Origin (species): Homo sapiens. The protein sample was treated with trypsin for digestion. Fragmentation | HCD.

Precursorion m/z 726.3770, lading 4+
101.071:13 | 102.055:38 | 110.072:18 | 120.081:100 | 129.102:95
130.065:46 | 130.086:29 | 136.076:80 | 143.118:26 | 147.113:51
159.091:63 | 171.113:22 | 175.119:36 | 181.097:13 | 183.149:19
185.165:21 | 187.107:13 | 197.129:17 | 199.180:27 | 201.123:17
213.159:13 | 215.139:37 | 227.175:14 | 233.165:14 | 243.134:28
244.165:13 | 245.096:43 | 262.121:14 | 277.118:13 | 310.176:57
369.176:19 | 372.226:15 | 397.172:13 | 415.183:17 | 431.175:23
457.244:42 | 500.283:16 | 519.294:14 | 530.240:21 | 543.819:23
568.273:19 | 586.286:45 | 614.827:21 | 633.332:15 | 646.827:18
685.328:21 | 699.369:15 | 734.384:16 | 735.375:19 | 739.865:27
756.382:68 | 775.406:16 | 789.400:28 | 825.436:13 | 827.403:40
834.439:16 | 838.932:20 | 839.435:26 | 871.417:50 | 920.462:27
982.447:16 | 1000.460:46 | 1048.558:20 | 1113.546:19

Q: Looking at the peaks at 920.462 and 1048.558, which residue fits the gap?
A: The gap comes to 128.096. The residue that fits is lysine (K), residue mass 128.095.

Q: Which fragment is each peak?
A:
147.11: y1 +K
310.18: y2 +Y
457.24: y3 +F
586.29: y4 +E
699.37: y5 +I
871.42: y7 +DG
1000.46: y8 +E
1113.55: y9 +L
372.23: b4
519.29: b5 +F
633.33: b6 +N
734.38: b7 +T
920.46: b8 +W
1048.56: b9 +K
646.83: b11^2 +PM(ox)
739.87: b12^2 +W
789.40: b13^2 +V
838.93: b14^2 +V
735.38: b19^3
129.10: y1-H2O
130.09: y1-NH3
568.27: y4-H2O
982.45: y8-H2O
143.12: internal GI-CO
171.11: internal GI
185.17: internal VL-CO
187.11: internal SV
199.18: internal LL-CO
213.16: internal VL
215.14: internal LE-CO
227.18: internal LL
243.13: internal LE
245.10: internal PM(ox)
262.12: internal FN
277.12: internal EF
415.18: internal LEDG
431.18: internal PM(ox)W
530.24: internal PM(ox)WV
102.06: E immonium
120.08: F immonium
136.08: Y immonium
159.09: W immonium
839.44: b14^2 13C

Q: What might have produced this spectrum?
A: {"KGSVFNTWKPM(ox)WVVLLEDGIEFYK": "99%"}